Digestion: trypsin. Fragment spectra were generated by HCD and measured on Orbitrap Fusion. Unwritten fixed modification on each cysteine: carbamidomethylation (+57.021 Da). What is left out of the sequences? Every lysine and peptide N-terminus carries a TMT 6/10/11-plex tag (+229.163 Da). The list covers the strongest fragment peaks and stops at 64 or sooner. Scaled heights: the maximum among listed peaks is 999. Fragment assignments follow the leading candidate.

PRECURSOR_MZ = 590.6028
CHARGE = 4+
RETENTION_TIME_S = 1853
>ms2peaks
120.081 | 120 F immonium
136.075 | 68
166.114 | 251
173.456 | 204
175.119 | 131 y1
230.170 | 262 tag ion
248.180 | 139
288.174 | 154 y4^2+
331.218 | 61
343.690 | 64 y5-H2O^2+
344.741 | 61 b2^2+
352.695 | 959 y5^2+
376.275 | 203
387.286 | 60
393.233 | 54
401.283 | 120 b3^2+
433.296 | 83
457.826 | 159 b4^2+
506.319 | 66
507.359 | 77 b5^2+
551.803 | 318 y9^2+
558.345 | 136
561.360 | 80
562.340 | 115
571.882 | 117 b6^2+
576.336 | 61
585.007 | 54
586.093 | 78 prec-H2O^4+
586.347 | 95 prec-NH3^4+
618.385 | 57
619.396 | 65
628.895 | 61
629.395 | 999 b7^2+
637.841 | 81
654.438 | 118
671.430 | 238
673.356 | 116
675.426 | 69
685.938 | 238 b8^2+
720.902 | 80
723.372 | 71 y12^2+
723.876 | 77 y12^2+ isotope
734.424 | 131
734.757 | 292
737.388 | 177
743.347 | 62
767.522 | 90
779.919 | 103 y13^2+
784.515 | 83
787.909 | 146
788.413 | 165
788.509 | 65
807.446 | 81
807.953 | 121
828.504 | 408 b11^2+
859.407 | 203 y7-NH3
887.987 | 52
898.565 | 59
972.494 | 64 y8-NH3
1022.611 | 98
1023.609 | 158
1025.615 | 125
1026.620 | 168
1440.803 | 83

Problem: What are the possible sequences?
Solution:
1) KTLLVEDILGDERFPR | confident, 99%
Likely also present: TPLLLMLGQEDRR, charge 3, m/z 591.01; its peaks: y2 331.218, b4 654.438, b5 767.522, b6 898.565, b11 1440.803